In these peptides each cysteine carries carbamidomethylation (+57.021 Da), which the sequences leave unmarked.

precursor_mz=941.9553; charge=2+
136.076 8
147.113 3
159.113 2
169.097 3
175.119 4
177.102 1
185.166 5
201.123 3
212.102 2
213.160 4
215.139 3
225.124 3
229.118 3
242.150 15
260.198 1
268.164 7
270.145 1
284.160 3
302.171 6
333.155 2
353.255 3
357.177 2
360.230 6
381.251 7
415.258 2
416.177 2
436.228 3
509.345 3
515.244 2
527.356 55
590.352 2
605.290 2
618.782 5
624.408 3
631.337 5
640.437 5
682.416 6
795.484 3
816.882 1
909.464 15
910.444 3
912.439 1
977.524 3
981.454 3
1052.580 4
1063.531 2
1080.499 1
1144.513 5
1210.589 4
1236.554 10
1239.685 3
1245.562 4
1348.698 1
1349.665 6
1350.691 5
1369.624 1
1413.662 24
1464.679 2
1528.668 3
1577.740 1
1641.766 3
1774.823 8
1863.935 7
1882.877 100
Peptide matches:
#1 IQLDPATYNNGM(ox)IGGFR [confident, 99%]
Precursor mass error: -4.4 ppm
Matched intensity: 18%
Cleavages seen: 8 of 16
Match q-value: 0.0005
Protein match: Mitochondrial phosphate carrier protein (SMACR_04143, A0A8S8ZS97)
Protein's organism: Sordaria macrospora
Precursor neutral mass: 1881.896 Da
Order taken from the database: I1-Q2, P5-A6, N9-I13, G14-F16
Peaks accounted for:
Imm-Y: 136.076
y1: 175.119
b2-NH3: 225.124
b2: 242.150
y4: 436.228
y9: 981.454
y10: 1144.513
y11: 1245.562
y13: 1413.662
y14-CH4SO: 1464.679
y14: 1528.668
y15: 1641.766

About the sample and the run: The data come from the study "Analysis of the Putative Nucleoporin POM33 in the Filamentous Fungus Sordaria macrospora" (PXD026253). The sample was taken from Sordaria macrospora. Sample conditions: material: mycelium; medium: biomalt maize medium (BMM), liquid; time: 3 days growth; extract: anti-TagRFP-T pulldown, in-gel tryptic digest. Enzymatic digestion was performed using trypsin. Acquisition instrument: Q Exactive HF. Peaks come from MaxQuant's processed lists, in which most multiply charged fragments are given as 1+.